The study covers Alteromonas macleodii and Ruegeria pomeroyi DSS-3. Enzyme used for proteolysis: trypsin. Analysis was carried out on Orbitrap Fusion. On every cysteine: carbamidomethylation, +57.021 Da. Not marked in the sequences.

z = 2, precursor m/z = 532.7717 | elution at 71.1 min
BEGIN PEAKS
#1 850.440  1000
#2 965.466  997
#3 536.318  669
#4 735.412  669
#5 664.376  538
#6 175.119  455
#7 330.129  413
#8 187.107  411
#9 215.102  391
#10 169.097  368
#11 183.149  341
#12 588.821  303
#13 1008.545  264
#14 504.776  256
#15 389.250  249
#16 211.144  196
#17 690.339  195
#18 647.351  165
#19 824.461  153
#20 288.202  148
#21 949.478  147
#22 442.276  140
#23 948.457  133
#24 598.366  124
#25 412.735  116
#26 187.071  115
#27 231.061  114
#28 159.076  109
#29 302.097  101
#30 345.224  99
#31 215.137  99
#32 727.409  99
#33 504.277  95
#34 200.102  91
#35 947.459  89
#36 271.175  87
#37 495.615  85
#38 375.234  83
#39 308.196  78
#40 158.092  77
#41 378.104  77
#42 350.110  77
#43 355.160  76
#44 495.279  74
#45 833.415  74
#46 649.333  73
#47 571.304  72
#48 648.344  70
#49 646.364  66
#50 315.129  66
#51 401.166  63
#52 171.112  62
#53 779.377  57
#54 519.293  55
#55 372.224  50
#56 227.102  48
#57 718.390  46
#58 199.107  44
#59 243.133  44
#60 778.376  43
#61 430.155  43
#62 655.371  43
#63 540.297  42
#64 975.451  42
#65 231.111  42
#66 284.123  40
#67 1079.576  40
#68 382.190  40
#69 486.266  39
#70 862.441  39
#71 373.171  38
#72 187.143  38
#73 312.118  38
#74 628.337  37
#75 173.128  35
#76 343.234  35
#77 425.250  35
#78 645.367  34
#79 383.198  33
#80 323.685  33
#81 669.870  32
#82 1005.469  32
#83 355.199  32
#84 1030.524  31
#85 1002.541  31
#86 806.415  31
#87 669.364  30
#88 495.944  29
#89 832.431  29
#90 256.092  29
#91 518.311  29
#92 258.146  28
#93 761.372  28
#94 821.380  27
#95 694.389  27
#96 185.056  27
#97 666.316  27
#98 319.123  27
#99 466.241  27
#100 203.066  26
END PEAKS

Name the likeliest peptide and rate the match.
1. VDDAQFTLR, probability 0.99

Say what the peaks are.
158.092: y1-NH3, 159.076: int(DA-CO), 175.119: y1, 187.071: int(DA), 187.107: a2, 187.143: int(TL-CO), 200.102: int(AQ), 203.066: int(DD-CO), 215.102: b2, 215.137: int(TL), 231.061: int(DD), 271.175: y2-NH3, 288.202: y2, 302.097: int(DDA), 312.118: b3-H2O, 315.129: int(DAQ), 323.685: y5-H2O^2, 330.129: b3, 372.224: y3-NH3, 373.171: a4, 389.250: y3, 401.166: b4, 430.155: int(DDAQ), 518.311: y4-H2O, 519.293: y4-NH3, 536.318: y4, 646.364: y5-H2O, 647.351: y5-NH3, 664.376: y5, 718.390: y6-NH3, 735.412: y6, 832.431: y7-H2O, 833.415: y7-NH3, 850.440: y7, 947.459: y8-H2O, 965.466: y8

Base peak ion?
The ion observed at m/z 850.440 is y7. It represents the last 7 residues (DAQFTLR), charge 1+.

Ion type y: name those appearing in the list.
y1, y2, y3, y4, y5, y6, y7 and y8.

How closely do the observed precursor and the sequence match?
The theoretical value, m/z 532.7722, yields a relative error of -0.9 ppm.